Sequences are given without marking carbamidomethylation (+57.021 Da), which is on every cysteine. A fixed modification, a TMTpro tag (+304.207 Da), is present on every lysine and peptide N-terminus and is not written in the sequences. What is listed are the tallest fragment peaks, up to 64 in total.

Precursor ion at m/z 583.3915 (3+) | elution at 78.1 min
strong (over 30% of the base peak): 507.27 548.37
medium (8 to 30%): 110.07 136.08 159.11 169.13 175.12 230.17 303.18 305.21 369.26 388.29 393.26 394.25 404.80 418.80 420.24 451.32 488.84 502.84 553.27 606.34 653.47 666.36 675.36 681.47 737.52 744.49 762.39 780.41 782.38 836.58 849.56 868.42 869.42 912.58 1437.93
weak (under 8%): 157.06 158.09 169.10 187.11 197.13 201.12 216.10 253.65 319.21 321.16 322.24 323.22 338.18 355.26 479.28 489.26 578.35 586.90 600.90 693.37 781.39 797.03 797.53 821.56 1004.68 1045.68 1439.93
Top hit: KVPAPVPK
Match confidence: 0.99
Monoisotopic mass: 1747.1542 Da; Precursor error: -0.9 ppm; Matched intensity: 33%; Bonds covered: 5 of 7; Species: Homo sapiens
Fragment ions:
tag ion 305.21
b1^2 369.26
b2^2 418.80
y1 451.32
b4^2 502.84
y2 548.37
b6^2 600.90
b1 737.52
y4 744.49
b2 836.58
y6 912.58
b4 1004.68
Probable second peptide in the scan: DSVSSVSDISQYR/3 at m/z 582.97, with y1 175.12, y2 338.18, b2 507.27, y4 553.27, b3 606.34, y5 666.36, b4 693.37, b5 780.41, y6 781.39, y7 868.42

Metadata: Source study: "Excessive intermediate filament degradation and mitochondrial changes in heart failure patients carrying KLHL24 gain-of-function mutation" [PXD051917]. Sample species: Homo sapiens. The sample was digested using trypsin. How were the spectra acquired? On Orbitrap Exploris 480, using HCD.